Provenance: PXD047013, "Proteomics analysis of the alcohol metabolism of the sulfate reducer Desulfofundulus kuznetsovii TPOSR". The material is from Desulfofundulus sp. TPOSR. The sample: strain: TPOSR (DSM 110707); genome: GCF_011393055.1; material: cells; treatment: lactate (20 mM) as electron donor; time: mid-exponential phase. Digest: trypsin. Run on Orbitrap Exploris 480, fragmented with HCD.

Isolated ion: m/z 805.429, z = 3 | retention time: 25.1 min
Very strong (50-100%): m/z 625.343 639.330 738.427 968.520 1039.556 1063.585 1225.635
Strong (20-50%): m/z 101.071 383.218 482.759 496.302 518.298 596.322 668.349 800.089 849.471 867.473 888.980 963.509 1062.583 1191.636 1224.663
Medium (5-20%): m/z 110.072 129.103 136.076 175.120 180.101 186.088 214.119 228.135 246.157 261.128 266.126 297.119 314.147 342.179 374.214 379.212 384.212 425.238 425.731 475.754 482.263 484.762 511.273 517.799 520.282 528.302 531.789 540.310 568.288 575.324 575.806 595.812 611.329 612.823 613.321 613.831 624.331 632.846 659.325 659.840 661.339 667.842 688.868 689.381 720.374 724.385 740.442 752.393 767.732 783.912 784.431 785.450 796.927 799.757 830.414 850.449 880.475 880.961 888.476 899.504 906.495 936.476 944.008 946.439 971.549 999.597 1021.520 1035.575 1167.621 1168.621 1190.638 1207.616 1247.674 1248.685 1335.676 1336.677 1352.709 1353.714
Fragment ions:
175.120,y1
246.157,y2
383.218,y3
496.302,y4
625.343,y5
738.427,y6
867.473,y7
968.520,y8
484.762,y8++
1039.556,y9
520.282,y9++
1167.621,y10
612.823,y11++
1352.709,y12
888.476,y17++
767.732,y21+++
261.128,b2
374.214,b3
511.273,b4
639.330,b5
849.471,b7
425.238,b7++
906.495,b8
963.509,b9
482.263,b9++
1062.583,b10
531.789,b10++
1190.638,b11
1247.674,b12
624.331,b12++
850.449,y7-NH3
425.731,y7-NH3++
475.754,y8-H2O++
575.806,y10-NH3++
1207.616,y11-NH3
1335.676,y12-NH3
667.842,y12-H2O++
668.349,y12-NH3++
944.008,y18-NH3++
830.414,b16-NH3++
799.757,prec-NH3+++
186.088,internal QG
214.119,internal GGV
228.135,internal VQ
266.126,internal HQ
314.147,internal QGQ
342.179,internal GGVQ
379.212,internal LHQ
101.071,imm Q
110.072,imm H
888.980,y17++ M+1
1063.585,b10 M+1
1168.621,y10 M+1
1191.636,b11 M+1
1248.685,b12 M+1
1336.677,y12-NH3 M+1
1353.714,y12 M+1
Hits:
  IM[+15.9949]LHQPLGGVQGQATEIEIHAR | 99%
Explained intensity: 70%; Cleavages seen: 20 of 21; Residues whose order the peaks leave open: P6-L7